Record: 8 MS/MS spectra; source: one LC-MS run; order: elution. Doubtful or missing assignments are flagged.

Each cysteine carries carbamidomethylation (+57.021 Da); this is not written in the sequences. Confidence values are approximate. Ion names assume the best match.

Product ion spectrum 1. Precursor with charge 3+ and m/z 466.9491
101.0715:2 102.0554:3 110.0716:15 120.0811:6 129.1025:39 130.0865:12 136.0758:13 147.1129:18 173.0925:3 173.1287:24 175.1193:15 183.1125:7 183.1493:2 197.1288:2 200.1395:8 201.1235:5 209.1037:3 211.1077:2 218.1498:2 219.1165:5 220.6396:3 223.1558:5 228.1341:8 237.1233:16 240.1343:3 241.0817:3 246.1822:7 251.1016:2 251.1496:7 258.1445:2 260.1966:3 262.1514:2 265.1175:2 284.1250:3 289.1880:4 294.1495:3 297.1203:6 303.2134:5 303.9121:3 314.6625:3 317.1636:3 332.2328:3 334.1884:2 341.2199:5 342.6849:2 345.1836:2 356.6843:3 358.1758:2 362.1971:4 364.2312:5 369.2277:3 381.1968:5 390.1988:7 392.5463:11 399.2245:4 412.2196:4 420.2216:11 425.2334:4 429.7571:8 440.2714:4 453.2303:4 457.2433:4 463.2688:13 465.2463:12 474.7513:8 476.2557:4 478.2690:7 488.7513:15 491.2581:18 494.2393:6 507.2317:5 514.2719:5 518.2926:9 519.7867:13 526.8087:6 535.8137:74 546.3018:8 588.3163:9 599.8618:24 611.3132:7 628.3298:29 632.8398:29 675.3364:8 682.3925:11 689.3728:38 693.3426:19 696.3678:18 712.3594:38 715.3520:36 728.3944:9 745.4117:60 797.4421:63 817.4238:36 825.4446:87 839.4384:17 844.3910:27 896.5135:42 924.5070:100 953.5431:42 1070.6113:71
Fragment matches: none made
Leading candidate: unidentified

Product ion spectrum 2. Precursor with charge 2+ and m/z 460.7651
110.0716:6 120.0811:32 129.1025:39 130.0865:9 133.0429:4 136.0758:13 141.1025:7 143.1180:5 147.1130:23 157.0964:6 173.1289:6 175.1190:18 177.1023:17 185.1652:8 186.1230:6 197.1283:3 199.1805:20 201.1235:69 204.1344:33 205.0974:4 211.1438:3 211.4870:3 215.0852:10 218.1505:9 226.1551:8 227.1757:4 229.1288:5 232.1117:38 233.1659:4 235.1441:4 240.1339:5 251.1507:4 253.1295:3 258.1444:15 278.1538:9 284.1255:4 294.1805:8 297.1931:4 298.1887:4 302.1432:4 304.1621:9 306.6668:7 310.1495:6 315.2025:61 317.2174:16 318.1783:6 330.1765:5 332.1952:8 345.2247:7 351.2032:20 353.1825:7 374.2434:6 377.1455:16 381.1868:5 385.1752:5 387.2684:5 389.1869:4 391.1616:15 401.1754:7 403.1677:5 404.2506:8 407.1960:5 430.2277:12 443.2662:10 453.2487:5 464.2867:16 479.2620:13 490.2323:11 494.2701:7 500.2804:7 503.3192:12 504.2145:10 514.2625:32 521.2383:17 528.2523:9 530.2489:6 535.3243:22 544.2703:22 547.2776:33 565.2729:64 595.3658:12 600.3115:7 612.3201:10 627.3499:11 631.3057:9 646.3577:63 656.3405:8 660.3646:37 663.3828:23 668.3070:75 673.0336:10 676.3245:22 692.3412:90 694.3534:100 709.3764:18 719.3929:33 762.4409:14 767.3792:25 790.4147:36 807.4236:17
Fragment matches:
- 120.0811: immonium F
- 129.1025: y1-18
- 130.0865: y1-17
- 147.1130: y1
- 199.1805: a2
- 201.1235: y2-17
- 218.1505: y2
- 227.1757: b2
- 332.1952: y3
- 374.2434: b3
- 401.1754: TNNA internal
- 547.2776: y5
- 694.3534: y6
- 790.4147: y7-17
Leading candidate: LLFTNNAK (85%)

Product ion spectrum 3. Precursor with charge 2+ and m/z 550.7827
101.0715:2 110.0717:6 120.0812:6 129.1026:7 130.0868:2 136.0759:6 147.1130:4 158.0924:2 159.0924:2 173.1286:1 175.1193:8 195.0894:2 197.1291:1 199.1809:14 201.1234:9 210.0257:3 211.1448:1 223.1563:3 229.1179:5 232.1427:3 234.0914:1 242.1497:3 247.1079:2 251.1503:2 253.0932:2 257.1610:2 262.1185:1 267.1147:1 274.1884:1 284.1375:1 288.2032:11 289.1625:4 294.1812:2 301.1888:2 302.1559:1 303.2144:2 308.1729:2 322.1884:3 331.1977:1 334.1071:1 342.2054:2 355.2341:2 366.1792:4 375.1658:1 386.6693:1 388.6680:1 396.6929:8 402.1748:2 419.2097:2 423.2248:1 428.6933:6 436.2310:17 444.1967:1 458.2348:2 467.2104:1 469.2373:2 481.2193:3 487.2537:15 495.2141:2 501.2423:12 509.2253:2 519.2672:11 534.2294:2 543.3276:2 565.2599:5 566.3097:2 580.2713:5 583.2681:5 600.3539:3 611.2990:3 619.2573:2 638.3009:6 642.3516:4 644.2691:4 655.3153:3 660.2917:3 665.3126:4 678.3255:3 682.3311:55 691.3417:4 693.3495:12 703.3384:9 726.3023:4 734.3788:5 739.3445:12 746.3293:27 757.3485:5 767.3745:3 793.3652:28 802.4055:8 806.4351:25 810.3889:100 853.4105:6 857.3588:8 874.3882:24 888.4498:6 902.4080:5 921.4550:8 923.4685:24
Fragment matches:
- 101.0715: immonium Q
- 120.0812: immonium F
- 136.0759: immonium Y
- 158.0924: y1-17
- 175.1193: y1
- 199.1809: a2
- 322.1884: y2
- 355.2341: b3
- 436.2310: y3
- 519.2672: y4-64
- 565.2599: y4-18
- 583.2681: y4
- 682.3311: y5-64
- 746.3293: y5
- 810.3889: y6-64
- 857.3588: y6-17
- 874.3882: y6
- 923.4685: y7-64
Leading candidate: LLQYM(+15.99)NFR (95%)

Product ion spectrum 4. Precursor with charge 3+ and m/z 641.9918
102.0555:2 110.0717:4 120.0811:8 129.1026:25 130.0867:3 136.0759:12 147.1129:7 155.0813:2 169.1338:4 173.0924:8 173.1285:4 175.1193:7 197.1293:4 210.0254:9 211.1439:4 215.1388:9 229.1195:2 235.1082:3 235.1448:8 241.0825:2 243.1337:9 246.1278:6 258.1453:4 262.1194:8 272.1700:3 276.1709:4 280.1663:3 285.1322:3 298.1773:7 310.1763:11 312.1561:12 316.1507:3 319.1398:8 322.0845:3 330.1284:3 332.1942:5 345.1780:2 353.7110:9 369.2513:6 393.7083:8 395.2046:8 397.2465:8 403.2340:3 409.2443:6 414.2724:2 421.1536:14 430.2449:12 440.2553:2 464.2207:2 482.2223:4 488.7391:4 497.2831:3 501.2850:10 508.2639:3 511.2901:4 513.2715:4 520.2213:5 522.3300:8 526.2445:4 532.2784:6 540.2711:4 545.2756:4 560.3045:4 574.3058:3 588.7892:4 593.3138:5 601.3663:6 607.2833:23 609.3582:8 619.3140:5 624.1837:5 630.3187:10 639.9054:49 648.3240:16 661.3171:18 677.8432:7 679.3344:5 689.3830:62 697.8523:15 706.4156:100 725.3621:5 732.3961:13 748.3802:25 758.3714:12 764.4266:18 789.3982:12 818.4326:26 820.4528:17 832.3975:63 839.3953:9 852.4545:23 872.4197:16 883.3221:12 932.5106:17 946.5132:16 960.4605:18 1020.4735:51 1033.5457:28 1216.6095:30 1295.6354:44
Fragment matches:
- 102.0555: immonium E
- 120.0811: immonium F
- 129.1026: y1-18
- 130.0867: y1-17
- 147.1129: y1
- 173.0924: a2
- 316.1507: TVD internal
- 330.1284: b3
- 508.2639: y10-18^2
- 532.2784: y15^3
- 574.3058: y6-18
- 648.3240: y12^2
- 689.3830: y7
- 697.8523: y13^2
- 748.3802: y14^2
- 789.3982: y15-17^2
- 818.4326: y8
- 946.5132: y9
- 1033.5457: y10
- 1295.6354: y12
Leading candidate: AEEVTVDFSKEPSASSLK (98%)

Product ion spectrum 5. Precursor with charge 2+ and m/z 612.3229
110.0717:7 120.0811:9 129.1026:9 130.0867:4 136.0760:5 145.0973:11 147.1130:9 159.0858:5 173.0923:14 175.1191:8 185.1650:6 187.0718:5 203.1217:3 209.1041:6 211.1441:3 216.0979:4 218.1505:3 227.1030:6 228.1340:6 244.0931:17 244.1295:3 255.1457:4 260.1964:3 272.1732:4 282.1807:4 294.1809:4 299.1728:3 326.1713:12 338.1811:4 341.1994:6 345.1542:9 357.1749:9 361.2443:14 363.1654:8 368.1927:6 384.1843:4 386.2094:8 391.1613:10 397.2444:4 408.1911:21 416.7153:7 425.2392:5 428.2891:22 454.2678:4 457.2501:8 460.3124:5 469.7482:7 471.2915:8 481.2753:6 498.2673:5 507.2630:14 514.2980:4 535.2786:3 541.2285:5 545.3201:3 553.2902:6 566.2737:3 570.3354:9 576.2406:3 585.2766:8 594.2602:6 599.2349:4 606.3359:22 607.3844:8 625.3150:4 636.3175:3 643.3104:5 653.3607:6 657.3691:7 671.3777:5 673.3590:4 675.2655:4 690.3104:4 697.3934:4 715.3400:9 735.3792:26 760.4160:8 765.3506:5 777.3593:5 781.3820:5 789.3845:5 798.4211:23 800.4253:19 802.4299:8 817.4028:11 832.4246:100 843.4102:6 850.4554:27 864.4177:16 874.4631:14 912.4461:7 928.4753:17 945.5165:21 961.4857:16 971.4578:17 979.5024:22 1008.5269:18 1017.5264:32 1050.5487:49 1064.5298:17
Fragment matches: none made
Leading candidate: not identified

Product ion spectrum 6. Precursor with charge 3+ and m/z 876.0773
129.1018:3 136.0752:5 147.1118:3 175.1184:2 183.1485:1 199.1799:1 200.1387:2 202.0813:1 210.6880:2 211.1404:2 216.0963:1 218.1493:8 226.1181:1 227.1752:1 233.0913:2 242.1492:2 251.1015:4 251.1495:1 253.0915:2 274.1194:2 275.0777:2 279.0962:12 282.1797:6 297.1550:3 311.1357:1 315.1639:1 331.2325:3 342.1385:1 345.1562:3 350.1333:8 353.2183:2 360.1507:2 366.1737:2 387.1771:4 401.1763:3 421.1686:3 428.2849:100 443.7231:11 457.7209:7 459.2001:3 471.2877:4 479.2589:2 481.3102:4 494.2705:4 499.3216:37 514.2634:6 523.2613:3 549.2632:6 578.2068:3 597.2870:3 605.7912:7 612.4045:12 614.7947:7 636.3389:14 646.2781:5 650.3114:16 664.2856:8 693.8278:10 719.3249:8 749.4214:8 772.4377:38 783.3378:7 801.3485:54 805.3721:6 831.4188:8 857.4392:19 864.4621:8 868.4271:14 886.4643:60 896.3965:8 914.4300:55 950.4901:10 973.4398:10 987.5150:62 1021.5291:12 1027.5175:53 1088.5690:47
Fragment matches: none made
Leading candidate: unidentified

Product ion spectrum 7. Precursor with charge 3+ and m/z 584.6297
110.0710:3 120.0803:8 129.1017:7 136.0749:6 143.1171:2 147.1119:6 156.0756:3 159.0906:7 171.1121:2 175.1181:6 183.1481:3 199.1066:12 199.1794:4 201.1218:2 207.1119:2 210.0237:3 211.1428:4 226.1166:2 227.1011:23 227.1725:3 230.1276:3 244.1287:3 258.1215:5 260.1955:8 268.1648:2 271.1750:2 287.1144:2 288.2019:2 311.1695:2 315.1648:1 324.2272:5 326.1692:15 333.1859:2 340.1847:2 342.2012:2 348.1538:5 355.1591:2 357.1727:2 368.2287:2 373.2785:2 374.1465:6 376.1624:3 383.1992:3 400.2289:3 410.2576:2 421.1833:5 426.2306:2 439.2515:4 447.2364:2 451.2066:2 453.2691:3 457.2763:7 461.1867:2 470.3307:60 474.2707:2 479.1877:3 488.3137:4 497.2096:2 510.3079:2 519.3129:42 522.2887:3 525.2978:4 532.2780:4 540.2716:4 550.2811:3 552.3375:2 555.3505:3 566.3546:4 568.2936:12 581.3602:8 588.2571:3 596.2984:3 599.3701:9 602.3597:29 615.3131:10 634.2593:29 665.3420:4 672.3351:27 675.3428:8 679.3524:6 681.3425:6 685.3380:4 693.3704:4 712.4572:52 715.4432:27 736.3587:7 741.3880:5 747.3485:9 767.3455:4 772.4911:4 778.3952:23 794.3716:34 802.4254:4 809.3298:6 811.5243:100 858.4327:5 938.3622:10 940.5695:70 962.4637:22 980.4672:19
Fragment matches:
- 136.0749: immonium Y
- 175.1181: y1
- 271.1750: y2-17
- 288.2019: y2
- 488.3137: y4
- 602.3597: y5
- 715.4432: y6
- 809.3298: b7
- 938.3622: b8
Leading candidate: SGKEYEDEVINSLLR (85%)

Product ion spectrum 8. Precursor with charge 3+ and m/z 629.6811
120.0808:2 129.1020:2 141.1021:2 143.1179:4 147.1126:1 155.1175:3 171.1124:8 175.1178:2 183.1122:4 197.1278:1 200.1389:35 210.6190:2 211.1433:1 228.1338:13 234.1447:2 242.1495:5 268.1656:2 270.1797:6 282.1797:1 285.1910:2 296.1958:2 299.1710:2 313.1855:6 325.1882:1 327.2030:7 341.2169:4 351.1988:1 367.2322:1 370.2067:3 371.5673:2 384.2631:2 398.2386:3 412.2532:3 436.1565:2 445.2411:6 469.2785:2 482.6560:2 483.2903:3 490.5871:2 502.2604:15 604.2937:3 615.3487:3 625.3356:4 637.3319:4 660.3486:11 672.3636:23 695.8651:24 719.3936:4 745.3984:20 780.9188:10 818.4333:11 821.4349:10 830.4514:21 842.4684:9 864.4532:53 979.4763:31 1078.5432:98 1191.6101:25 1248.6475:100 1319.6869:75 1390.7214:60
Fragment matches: none made
Leading candidate: unassigned

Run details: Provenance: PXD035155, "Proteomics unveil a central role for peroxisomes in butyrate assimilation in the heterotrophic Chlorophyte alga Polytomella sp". Derived from Polytomella sp. SAG 198.80. Protease for the digest: trypsin. Mass spectrometer used: Q Exactive HF.